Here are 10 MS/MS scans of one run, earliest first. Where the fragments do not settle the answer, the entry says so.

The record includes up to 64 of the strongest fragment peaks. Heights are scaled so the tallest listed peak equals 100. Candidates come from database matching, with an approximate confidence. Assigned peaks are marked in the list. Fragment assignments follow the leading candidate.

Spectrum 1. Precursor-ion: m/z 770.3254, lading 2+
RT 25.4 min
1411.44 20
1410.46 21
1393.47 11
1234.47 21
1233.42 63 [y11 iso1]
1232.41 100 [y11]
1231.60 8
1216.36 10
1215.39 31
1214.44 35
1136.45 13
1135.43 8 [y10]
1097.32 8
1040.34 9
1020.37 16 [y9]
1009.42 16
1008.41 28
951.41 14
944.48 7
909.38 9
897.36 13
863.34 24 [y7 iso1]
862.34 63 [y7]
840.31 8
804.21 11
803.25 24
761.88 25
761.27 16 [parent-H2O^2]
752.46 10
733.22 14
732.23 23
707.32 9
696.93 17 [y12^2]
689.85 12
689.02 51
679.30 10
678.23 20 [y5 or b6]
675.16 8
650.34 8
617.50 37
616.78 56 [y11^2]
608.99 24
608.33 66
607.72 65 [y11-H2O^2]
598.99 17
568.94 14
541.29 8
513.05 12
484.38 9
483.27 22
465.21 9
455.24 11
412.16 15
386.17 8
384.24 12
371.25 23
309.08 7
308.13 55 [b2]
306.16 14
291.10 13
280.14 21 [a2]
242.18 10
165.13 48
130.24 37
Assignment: FC[+57.0215]PDGTPSPC[+57.0215]HEK[+8.0142]
Probability correct: 0.99
Observed mass: 1538.636 Da; Residues the ladder does not order: G5-T6, P7-K13

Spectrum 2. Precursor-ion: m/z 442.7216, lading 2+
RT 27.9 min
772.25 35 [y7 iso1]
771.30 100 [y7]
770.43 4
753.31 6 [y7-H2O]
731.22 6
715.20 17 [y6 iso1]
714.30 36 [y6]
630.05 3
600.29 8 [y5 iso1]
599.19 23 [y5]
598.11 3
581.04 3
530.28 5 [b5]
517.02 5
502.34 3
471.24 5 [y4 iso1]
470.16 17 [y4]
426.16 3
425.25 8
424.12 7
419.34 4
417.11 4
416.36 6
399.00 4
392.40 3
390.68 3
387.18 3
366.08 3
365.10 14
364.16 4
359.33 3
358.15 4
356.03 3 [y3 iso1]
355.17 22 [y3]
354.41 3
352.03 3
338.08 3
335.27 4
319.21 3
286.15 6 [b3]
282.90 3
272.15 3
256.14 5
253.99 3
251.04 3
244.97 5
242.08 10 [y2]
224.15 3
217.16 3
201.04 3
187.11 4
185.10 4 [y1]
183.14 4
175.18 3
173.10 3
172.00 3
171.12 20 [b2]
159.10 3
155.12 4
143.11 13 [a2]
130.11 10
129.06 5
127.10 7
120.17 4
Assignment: IGDEDIGR[+10.0083]
Probability correct: 0.99
Observed mass: 883.429 Da; Residues the ladder does not order: none

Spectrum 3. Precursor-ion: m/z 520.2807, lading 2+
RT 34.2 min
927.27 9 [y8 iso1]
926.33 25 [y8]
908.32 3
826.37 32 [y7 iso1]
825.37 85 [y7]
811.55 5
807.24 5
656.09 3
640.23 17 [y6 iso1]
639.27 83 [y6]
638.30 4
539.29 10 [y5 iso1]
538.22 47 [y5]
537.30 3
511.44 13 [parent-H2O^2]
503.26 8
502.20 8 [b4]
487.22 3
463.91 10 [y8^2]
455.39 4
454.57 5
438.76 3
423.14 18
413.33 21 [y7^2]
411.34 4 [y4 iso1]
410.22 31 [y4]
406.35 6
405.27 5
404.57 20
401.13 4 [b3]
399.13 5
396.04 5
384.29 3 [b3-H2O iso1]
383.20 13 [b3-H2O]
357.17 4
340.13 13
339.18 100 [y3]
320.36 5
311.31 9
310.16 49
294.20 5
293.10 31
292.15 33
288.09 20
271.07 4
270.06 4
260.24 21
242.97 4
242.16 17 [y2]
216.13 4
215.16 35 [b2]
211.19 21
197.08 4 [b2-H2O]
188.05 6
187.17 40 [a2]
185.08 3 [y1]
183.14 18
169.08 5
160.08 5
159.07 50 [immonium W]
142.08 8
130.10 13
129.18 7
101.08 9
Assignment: ITWTQAPGR[+10.0083]
Probability correct: 0.99
Observed mass: 1038.547 Da; Residues the ladder does not order: none

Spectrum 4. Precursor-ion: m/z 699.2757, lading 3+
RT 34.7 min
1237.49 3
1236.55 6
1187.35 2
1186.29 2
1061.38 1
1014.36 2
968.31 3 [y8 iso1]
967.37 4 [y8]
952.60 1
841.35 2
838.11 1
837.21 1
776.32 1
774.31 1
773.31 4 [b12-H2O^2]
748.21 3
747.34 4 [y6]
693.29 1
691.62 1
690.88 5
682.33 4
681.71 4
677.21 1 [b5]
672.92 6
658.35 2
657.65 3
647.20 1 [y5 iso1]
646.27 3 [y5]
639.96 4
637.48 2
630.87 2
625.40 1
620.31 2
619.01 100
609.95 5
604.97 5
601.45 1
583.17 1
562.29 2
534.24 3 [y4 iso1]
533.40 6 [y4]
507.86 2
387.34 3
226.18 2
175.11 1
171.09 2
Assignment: SYHC[+57.0215]EC[+57.0215]YEGYTLNEDR
Probability correct: 0.90
Observed mass: 2094.805 Da; Peptide ends: one end was not made by the enzyme; Residues the ladder does not order: S1-E5, C6-E8, G9-Y10, N13-R16

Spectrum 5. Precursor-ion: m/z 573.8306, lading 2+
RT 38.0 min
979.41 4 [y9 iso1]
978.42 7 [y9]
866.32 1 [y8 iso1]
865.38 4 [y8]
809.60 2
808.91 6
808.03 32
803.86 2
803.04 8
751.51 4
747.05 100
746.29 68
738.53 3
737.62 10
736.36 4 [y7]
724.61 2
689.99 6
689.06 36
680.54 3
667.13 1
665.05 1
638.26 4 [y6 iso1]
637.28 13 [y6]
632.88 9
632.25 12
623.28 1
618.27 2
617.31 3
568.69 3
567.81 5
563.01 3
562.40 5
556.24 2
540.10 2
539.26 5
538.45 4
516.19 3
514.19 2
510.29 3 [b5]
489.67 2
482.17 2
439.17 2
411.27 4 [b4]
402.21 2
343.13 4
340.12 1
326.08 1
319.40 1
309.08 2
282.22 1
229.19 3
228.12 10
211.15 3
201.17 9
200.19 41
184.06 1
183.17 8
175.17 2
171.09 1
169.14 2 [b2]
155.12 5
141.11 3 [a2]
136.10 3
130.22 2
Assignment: APLEVPQAVGR[+10.0083]
Probability correct: 0.35
Observed mass: 1145.647 Da

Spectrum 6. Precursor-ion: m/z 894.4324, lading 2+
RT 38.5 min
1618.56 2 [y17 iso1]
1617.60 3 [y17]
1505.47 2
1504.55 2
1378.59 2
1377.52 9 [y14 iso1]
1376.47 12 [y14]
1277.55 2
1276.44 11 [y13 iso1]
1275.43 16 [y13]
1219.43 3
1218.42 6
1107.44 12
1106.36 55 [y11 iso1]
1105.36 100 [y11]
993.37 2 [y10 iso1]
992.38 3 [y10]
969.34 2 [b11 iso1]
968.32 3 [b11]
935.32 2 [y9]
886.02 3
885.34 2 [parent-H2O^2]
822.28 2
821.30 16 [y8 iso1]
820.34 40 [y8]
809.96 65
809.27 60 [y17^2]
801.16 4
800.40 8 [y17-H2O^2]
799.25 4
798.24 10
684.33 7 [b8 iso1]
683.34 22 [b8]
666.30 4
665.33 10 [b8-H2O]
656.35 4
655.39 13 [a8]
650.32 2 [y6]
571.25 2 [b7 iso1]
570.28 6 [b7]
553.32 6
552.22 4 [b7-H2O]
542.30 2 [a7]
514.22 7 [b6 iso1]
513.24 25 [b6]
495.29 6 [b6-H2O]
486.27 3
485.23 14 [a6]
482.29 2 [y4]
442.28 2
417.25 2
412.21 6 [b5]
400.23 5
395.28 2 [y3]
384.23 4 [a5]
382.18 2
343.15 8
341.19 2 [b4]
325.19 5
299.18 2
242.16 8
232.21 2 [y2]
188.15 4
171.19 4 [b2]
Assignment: GLP[+15.9949]GATGLP[+15.9949]GDP[+15.9949]GPASYGR
Probability correct: 0.75
Observed mass: 1786.850 Da

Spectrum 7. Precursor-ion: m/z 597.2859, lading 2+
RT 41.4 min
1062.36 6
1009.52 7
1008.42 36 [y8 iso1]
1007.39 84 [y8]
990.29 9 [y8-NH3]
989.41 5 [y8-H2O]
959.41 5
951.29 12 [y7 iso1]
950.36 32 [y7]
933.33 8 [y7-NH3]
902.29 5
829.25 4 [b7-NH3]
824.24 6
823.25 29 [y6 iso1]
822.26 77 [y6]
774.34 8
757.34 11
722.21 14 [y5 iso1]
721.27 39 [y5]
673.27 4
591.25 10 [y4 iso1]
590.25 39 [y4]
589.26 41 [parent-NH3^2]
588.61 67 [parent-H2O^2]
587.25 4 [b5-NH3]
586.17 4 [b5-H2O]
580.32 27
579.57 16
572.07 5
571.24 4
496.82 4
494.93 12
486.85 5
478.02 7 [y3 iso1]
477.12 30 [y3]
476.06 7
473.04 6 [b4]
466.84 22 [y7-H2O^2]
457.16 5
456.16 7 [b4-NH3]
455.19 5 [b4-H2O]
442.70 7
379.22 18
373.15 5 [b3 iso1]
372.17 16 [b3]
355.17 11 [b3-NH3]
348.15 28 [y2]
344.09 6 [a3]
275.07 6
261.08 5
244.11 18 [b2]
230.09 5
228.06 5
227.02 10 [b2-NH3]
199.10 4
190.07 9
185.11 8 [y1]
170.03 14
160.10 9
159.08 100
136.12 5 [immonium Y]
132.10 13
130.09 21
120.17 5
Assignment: WGQTMIEYR[+10.0083]
Probability correct: 0.99
Observed mass: 1192.557 Da; Residues the ladder does not order: none

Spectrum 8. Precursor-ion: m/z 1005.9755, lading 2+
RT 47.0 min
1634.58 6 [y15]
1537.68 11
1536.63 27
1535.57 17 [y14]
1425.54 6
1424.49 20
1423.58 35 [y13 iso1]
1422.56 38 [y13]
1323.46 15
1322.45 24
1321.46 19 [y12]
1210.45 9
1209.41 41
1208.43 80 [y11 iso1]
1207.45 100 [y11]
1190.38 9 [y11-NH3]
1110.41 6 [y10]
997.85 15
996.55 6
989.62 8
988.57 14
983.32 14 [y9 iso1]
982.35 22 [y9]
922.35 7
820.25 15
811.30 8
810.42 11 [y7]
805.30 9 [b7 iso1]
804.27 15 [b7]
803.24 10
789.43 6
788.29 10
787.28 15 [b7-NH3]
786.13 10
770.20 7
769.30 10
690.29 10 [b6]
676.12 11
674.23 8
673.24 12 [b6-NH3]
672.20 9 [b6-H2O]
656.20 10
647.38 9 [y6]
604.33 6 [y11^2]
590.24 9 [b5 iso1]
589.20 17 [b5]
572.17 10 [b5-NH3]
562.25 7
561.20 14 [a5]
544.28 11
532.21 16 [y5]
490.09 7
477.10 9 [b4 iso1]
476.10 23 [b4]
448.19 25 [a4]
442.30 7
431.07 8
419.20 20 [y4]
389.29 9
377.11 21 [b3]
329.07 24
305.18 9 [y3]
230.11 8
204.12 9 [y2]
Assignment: FN[+0.9840]NVITNPQGDYDINTGK
Probability correct: 0.75
Close rivals: FNN[+0.9840]VITNPQGDYDINTGK, probability 0.25
Observed mass: 2009.936 Da

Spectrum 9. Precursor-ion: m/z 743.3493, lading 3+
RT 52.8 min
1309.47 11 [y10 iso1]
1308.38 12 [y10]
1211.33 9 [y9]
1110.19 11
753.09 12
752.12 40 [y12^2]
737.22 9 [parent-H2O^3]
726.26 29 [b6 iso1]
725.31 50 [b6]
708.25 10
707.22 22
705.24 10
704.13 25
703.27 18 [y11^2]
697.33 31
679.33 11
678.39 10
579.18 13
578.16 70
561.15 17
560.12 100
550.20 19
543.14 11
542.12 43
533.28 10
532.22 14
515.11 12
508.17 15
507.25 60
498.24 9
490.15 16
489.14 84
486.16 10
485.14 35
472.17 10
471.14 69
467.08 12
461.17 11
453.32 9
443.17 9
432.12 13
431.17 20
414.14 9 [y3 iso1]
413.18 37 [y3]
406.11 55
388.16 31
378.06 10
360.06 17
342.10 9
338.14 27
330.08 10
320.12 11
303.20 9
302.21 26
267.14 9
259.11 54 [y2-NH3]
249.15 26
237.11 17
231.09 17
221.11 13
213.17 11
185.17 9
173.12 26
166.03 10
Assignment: IPDWVNPPPTC[+57.0215]C[+57.0215]LTYHEK selected as M+1
Probability correct: 0.60
Close rivals: EEIC[+57.0215]RLAAQEPQGQGEEQR, probability 0.05
Observed mass: 2227.026 Da (M+1 peak)

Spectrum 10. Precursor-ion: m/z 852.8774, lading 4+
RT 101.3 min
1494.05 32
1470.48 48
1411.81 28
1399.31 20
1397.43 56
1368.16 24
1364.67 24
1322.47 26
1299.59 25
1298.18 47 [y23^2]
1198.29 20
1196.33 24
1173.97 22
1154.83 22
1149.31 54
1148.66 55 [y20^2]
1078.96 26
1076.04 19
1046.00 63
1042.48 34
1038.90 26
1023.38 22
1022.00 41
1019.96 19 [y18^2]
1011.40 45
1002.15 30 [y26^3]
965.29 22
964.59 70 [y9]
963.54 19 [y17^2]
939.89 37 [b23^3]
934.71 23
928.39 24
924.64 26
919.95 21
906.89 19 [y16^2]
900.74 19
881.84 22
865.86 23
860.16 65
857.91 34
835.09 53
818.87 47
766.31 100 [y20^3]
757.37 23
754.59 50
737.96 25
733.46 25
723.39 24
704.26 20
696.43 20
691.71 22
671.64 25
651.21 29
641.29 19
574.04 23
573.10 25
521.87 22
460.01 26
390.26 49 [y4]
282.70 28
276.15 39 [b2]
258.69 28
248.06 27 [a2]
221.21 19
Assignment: FQETFC[+57.0215]ALDPC[+57.0215]LLGTHQC[+57.0215]QHVC[+57.0215]ISDGEGK selected as M+1
Probability correct: 0.90
Observed mass: 3407.480 Da (M+1 peak); Residues the ladder does not order: F1-Q2, T4-C6, A7-D9, P10-C11, G14-H20, V21-I23, S24-D25, G26-K29

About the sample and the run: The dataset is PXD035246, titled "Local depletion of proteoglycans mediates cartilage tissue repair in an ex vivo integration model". Organism: Sus scrofa domesticus. Explants homogenized in Tris with inhibitors, reduced with DTT, alkylated with iodoacetamide, GuHCl resuspension, trypsin digestion, C18 SPE; nanoLC on 50 cm EASY-Spray C18, 60 min gradient, Orbitrap Fusion Lumos DDA with CID ion-trap MS2. Sample conditions: material: articular cartilage explant; medium: SILAC DMEM with 10% dialyzed FBS, heavy arginine and lysine. Proteins were proteolysed with trypsin. Acquisition details: instrument Orbitrap Fusion Lumos, fragmentation HCD. Fragments were measured at unit resolution, so match them within 0.5 m/z.